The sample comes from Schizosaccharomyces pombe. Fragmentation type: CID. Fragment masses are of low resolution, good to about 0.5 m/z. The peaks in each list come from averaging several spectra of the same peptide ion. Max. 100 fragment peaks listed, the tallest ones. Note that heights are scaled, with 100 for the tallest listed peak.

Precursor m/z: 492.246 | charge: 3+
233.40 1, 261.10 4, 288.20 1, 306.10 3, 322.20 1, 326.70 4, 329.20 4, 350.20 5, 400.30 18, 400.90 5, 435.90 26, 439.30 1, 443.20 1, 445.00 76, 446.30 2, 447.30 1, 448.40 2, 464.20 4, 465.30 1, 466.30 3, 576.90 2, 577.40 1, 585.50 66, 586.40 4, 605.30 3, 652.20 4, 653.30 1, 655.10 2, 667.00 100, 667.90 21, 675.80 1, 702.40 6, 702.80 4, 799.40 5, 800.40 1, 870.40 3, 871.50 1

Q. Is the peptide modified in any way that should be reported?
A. None.

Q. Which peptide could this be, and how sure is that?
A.
1. AAYWIAFGEHGPR - high

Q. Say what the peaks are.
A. {"b3": 306.10, "y6++": 326.70, "y3": 329.20, "y7++": 400.30, "y8++": 435.90, "y11+++": 445.00, "a4": 464.20, "y4": 466.30, "y10++": 585.50, "b5": 605.30, "y6": 652.20, "y6 M+1": 653.30, "y11++": 667.00, "y12++": 702.40, "y7": 799.40, "y7 M+1": 800.40, "y8": 870.40, "y8 M+1": 871.50}

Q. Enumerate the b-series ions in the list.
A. b3 and b5.

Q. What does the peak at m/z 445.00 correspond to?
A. Assignment for m/z 445.00: y11+++, i.e. the last 11 residues (YWIAFGEHGPR), charge 3+.

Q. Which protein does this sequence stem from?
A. Cytochrome c oxidase polypeptide 5, mitochondrial (cox5, O74988), residues 88 to 100.

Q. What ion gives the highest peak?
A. The signal at m/z 667.00 is annotated y11++: the last 11 residues (YWIAFGEHGPR), charge 2+.